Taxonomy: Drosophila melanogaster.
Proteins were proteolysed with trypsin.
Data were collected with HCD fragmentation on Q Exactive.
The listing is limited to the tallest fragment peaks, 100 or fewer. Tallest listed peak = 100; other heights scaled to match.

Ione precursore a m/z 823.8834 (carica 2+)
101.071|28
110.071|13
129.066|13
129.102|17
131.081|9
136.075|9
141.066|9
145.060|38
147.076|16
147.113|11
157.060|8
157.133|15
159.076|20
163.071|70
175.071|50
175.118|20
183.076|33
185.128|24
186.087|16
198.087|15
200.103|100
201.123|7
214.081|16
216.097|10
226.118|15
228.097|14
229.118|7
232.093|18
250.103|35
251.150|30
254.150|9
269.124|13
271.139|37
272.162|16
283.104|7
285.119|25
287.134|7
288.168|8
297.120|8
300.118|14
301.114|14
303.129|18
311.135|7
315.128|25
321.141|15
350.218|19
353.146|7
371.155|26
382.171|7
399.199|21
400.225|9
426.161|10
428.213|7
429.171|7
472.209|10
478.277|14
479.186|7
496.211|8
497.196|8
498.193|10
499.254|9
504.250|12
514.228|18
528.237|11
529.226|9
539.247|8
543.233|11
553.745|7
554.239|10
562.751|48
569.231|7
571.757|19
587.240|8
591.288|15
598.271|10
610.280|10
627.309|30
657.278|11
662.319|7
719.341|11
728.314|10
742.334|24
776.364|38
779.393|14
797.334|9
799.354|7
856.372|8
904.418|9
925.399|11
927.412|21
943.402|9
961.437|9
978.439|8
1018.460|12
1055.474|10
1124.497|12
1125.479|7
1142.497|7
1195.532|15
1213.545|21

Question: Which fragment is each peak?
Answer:
101.07,Imm-Q
145.06,y2-H2O
163.07,y2
183.08,b2-NH3
200.10,b2
232.09,y3-H2O
250.10,y3
254.15,internal-SAI-H2O
269.12,internal-QSA-H2O
271.14,b3
272.16,internal-SAI
287.13,internal-QSA
301.11,internal-DGQ
303.13,y4-H2O
315.13,internal-AQD
321.14,y4
382.17,b4-NH3
399.20,b4
428.21,internal-AQDL
429.17,internal-DGQQ
496.21,b5-H2O
497.20,b5-NH3
514.23,b5
610.28,b6-NH3
627.31,b6
742.33,b7
799.35,b8
927.41,b9
1055.47,b10
1124.50,b11-H2O
1125.48,b11-NH3
1142.50,b11
1195.53,b12-H2O
1213.55,b12

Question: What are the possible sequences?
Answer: AQAQDLDGQQSAIASSG
Confidence: 99%
Other possibilities: none close

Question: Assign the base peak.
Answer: The peak at m/z 200.103 belongs to b2, i.e. the first 2 residues (AQ), charge 1+.